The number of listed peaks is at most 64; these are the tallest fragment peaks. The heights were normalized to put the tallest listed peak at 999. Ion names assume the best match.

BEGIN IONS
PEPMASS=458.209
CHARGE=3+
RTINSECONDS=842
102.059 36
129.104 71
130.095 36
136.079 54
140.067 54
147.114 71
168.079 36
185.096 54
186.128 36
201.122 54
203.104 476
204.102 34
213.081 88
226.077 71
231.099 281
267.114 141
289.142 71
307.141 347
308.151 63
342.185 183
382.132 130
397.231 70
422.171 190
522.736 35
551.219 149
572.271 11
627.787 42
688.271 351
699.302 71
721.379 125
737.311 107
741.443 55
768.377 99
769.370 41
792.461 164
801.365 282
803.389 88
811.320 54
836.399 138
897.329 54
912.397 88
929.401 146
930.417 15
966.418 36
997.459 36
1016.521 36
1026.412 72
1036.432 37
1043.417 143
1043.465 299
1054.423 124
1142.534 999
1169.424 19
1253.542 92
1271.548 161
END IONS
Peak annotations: 147.114 -> y1+ +K | 307.141 -> y2+ +C(cam) | 422.171 -> y3+ +D | 551.219 -> y4+ +E | 688.271 -> y5+ +H | 801.365 -> y6+ +I | 929.401 -> y7+ +Q | 1043.465 -> y8+ +N | 1142.534 -> y9+ +V | 1271.548 -> y10+ +E | 231.099 -> b2+ +TE | 572.271 -> b5+ +VNQ | 129.104 -> y1-H2O+ | 912.397 -> y7-NH3+ | 1026.412 -> y8-NH3+ | 1253.542 -> y10-H2O+ | 627.787 -> y10-NH3++ | 203.104 -> a2+
Suggested sequence: TEVNQIHEDC(cam)K
Est. probability: 99%
Other possibilities: none close
Chemical formula: C55H89N17O22S | Monoisotopic mass: 1371.6089 Da | Residues whose order the peaks leave open: none

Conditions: Digestion of the proteins employed trypsin.